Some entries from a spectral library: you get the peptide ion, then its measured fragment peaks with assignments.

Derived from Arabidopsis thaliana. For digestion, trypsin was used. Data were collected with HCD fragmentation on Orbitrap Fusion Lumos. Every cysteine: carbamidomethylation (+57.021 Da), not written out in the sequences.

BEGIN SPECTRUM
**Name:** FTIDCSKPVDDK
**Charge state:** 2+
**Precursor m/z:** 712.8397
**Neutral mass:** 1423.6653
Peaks
1063.473 ... 48% = y9 | 948.445 ... 27% = y8 | 639.303 ... 18% = y11^2 | 588.781 ... 16% = y10^2 | 579.761 ... 14% | 573.291 ... 100% = y5 | 555.284 ... 16% = y5-H2O | 477.240 ... 15% = b4 |
383.118 ... 16% | 377.170 ... 16% = y3 | 367.979 ... 19% | 262.140 ... 44% = y2 | 249.125 ... 41% = b2 | 231.113 ... 17% = b2-H2O | 221.129 ... 65% = a2 | 216.134 ... 16% = internal-SK |
187.145 ... 13% | 178.307 ... 19% | 176.108 ... 31% | 175.036 ... 11% | 147.114 ... 24% = y1 | 144.045 ... 13% | 129.103 ... 39% = y1-H2O | 128.226 ... 10% |
120.081 ... 44% = immonium F
END SPECTRUM
Confidence: 0.99

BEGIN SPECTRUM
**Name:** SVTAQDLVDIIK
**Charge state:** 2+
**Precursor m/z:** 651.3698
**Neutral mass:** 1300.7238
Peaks
1115.627 ... 27% = y10 | 1014.586 ... 25% = y9 | 943.546 ... 25% = y8 | 926.521 ... 22% = y8-NH3 | 815.487 ... 30% = y7 | 802.379 ... 29% | 786.417 ... 19% | 780.332 ... 9% |
713.337 ... 11% | 700.462 ... 14% = y6 | 687.349 ... 44% | 639.382 ... 14% | 592.269 ... 9% | 587.374 ... 14% = y5 | 574.266 ... 15% | 561.234 ... 26% |
540.314 ... 15% | 488.308 ... 22% = y4 | 462.166 ... 16% | 452.249 ... 10% | 446.207 ... 13% | 443.216 ... 9% = internal-DLVD | 429.090 ... 16% | 427.229 ... 9% |
379.177 ... 9% | 373.117 ... 10% | 359.028 ... 44% | 355.070 ... 17% | 347.137 ... 16% | 344.179 ... 9% | 341.219 ... 13% | 341.180 ... 11% = b4-H2O |
341.017 ... 9% | 313.115 ... 10% | 288.155 ... 15% = b3 | 273.118 ... 9% | 270.144 ... 20% = b3-H2O | 263.069 ... 100% | 262.085 ... 11% | 260.196 ... 15% = y2 |
260.094 ... 16% | 256.091 ... 11% | 242.150 ... 9% | 239.095 ... 13% | 229.154 ... 19% | 229.117 ... 18% | 228.135 ... 13% | 213.159 ... 10% |
202.082 ... 22% | 201.123 ... 15% | 201.086 ... 9% | 200.102 ... 15% | 199.071 ... 10% | 187.107 ... 41% = b2 | 181.060 ... 11% | 173.128 ... 14% |
173.091 ... 22% | 171.076 ... 70% | 168.101 ... 12% | 159.112 ... 77% = a2 | 147.112 ... 16% = y1 | 145.096 ... 15% | 145.061 ... 11% | 129.102 ... 16% = y1-H2O
END SPECTRUM
Confidence: 0.99